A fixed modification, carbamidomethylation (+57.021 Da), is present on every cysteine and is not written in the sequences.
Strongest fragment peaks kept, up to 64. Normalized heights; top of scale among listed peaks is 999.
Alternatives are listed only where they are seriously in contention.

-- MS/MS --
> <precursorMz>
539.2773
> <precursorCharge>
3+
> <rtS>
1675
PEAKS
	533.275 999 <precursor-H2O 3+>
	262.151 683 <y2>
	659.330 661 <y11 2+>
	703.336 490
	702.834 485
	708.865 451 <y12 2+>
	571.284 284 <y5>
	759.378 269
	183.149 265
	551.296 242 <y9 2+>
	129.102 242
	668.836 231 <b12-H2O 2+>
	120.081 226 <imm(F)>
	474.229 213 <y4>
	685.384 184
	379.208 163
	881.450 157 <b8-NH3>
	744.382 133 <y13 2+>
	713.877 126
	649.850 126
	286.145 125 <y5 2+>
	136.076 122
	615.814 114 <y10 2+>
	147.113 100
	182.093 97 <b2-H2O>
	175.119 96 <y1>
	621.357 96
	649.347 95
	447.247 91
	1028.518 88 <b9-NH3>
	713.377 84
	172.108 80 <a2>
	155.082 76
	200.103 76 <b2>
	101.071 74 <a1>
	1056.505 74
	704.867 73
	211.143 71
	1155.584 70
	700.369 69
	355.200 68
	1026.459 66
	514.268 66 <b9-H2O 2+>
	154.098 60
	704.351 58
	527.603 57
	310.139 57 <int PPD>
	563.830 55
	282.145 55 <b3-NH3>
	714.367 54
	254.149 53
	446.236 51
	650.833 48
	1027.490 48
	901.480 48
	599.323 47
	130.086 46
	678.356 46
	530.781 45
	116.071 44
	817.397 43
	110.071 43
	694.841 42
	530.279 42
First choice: QAVSELRNFPPDSR, probability 0.99
Cleavages seen: 9 of 13
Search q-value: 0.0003
Neutral mass: 1614.810 Da
Stretches of unproven order: L6-F9, P11-D12

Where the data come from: Conditions of this sample: run type: standard; material: synthetic tryptic peptide pool. Instrument: Orbitrap Fusion ETD; fragmentation: HCD. Material: synthetic peptides.